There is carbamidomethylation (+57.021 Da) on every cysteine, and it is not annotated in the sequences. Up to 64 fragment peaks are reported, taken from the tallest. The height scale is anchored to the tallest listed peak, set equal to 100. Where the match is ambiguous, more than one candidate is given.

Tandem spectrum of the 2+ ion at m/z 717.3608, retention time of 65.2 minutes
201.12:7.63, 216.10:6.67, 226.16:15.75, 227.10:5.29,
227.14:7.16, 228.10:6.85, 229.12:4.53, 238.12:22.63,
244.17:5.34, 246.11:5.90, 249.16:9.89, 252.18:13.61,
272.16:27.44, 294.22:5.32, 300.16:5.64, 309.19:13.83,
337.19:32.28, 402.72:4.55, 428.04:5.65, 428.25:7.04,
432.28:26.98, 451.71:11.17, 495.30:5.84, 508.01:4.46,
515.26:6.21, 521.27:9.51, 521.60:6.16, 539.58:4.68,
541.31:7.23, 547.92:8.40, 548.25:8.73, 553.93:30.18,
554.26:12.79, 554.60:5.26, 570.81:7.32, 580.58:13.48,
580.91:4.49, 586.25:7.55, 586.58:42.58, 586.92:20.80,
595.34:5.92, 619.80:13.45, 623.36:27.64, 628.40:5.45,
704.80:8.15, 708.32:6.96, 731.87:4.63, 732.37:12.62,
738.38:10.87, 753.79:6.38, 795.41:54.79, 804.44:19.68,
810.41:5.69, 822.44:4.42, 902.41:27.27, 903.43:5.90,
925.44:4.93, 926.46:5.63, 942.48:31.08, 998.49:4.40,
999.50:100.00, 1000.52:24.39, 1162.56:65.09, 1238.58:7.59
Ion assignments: 244.17 a3, 272.16 b3, 294.22 y2, 495.30 y4, 623.36 y5, 738.38 y6, 795.41 y7, 942.48 y8, 999.50 y9, 1162.56 y10
Proposed peptides: {"SAIYGFGDQSNLR[+6.0201]": 0.99}
Precursor error: +2.0 ppm | Share of listed intensity explained: 36% | Bonds covered: 8 of 12 | Neutral mass: 1432.707 Da

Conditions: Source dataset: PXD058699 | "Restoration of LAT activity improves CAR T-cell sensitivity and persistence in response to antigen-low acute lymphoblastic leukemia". Sample species: Homo sapiens. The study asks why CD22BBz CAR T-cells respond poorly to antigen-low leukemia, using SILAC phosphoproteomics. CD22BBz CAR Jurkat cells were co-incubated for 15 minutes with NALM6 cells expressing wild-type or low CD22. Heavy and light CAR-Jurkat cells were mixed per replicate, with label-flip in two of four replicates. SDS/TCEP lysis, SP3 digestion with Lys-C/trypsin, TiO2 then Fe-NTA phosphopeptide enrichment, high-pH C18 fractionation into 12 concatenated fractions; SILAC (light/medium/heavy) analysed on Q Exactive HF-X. Conditions of this sample: strain: Jurkat (CD22BBz CAR clone) co-incubated with NALM6; material: cells; time: 15 min co-incubation; extract: phosphopeptides (TiO2 and Fe-NTA enrichment); fraction: high pH fraction 6. Protease used: trypsin. Mass spectrometer: Q Exactive HF-X. Fragmentation method: HCD.